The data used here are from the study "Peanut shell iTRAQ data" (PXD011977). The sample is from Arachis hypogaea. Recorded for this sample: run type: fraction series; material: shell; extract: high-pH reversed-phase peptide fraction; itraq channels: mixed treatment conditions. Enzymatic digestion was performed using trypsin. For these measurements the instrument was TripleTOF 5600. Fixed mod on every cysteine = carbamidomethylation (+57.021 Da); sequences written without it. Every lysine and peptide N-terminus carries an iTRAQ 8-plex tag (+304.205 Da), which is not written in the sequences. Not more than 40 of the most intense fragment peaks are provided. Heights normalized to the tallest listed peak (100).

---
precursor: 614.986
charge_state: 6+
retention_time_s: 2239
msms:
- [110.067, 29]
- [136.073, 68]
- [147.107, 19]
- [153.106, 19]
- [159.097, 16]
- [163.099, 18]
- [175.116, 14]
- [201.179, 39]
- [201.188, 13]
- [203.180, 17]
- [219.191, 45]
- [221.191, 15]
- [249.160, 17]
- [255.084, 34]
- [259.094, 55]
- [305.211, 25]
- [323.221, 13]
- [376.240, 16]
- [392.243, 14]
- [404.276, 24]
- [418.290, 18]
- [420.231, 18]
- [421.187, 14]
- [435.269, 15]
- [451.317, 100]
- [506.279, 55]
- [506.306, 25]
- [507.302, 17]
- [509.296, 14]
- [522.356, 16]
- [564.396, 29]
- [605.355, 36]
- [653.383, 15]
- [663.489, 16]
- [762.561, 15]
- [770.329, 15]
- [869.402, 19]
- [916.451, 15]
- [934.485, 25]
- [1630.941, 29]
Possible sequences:
- SNVVDDMVNSNGILYEPGEHPDHVVVIK	0.90
Modified residues: only the fixed ones; Elemental formula: C148[13C]14H258N42[15N]2O51S; Matched intensity: 40%; Backbone bonds with an ion: 7 of 27; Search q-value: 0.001; Observed mass: 3683.872 Da
Annotation:
- 451.32: y1+
- 564.40: y2+
- 1630.94: y12+
- 392.24: b1+
- 506.28: b2+
- 605.36: b3+
- 934.49: b6+
- 916.45: b6-H2O+
- 435.27: internal HVVV
- 136.07: imm Y
- 305.21: cleaved tag